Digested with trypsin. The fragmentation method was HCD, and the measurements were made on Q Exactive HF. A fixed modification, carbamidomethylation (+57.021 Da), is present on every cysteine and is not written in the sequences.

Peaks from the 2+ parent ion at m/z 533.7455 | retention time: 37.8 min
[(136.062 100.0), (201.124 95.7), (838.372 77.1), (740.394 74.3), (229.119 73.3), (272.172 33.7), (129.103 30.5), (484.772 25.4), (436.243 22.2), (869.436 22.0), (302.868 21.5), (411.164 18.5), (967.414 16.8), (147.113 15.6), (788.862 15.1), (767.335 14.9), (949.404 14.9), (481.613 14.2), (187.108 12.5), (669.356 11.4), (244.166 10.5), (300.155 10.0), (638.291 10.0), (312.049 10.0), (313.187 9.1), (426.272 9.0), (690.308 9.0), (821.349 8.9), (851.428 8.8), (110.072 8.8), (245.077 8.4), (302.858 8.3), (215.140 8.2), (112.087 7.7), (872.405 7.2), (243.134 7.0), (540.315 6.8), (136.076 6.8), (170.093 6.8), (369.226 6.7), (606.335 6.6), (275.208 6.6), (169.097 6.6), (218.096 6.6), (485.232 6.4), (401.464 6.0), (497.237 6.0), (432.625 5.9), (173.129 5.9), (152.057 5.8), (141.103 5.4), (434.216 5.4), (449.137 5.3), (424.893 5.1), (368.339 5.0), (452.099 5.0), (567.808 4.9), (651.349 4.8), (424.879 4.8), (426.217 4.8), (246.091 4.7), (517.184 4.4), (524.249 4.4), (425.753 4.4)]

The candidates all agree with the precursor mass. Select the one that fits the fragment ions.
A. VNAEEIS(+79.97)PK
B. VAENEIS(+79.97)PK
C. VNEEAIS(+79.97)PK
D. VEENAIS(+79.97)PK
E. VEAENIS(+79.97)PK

The answer is E. For the b and y ions, the match counts are 5 for A, 7 for B, 5 for C, 7 for D and 10 for E.

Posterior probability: 0.99
Labelled peaks: 147.11 y1, 244.17 y2, 411.16 y3, 524.25 y4, 638.29 y5, 767.34 y6, 838.37 y7, 967.41 y8, 229.12 b2, 300.16 b3, 129.10 y1-H2O, 313.19 y3-H3PO4, 426.27 y4-H3PO4, 540.32 y5-H3PO4, 669.36 y6-H3PO4, 740.39 y7-H3PO4, 821.35 y7-NH3, 869.44 y8-H3PO4, 949.40 y8-H2O, 201.12 a2